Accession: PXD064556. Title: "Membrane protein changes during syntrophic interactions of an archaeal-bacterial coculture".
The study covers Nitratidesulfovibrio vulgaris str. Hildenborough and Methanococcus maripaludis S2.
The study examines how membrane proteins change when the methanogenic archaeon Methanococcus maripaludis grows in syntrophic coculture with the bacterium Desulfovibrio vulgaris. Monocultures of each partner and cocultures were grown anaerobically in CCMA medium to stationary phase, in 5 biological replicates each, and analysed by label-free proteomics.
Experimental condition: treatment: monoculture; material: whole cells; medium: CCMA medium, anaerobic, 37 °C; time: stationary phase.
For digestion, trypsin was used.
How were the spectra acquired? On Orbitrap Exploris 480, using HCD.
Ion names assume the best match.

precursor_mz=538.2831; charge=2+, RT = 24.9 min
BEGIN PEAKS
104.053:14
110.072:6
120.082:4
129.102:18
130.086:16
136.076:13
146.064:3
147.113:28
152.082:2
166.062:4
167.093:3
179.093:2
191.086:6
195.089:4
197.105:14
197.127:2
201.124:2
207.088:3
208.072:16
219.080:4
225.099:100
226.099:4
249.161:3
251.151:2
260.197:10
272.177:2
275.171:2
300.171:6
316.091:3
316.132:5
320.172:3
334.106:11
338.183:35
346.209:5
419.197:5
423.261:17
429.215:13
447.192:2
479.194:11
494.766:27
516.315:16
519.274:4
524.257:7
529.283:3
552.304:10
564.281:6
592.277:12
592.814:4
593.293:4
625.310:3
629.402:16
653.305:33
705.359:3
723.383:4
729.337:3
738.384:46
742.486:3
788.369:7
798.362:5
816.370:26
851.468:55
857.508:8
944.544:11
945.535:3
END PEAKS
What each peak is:
b2 225.099
y6 851.468
y5 738.384
b3 338.183
b5 653.305
y1 147.113
y7++ 494.766
b6 816.370
y1-H2O 129.102
y3 423.261
y1-NH3 130.086
a2 197.105
IWE internal 429.215
imm Y 136.076
IWEY internal 592.277
WEY internal 479.194
y2 260.197
y4 552.304
a6 788.369
b4 524.257
imm H 110.072
IW internal 300.171
WE internal 316.132
b6-H2O 798.362
b2 M+1 226.099
prec-H2O++ 529.283
b2-H2O 207.088
b3-H2O 320.172
a5 625.310
HI internal 251.151
IW-CO internal 272.177
Peptide matches:
#1 SHIWEYIK, 0.99
Mods: none
Chemical formula: C52H74N12O13
Precursor mass error: +1.7 ppm
Share of listed intensity explained: 75%
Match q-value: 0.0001
Source protein: ABC transporter ATP binding protein family member (MMP0167, Q6M0V1)
Position in protein: 171-178
Protein's organism: Methanococcus maripaludis
Neutral mass: 1074.552 Da
Order not fixed by the main ion series: none
Likely also present: MSDIIGIAQK (2+, m/z 538.30): b2 219.080, y2 275.171, b3 334.106, y3 346.209, b4 447.192, y5 516.315, y6 629.402, y7 742.486, y8 857.508, y9 944.544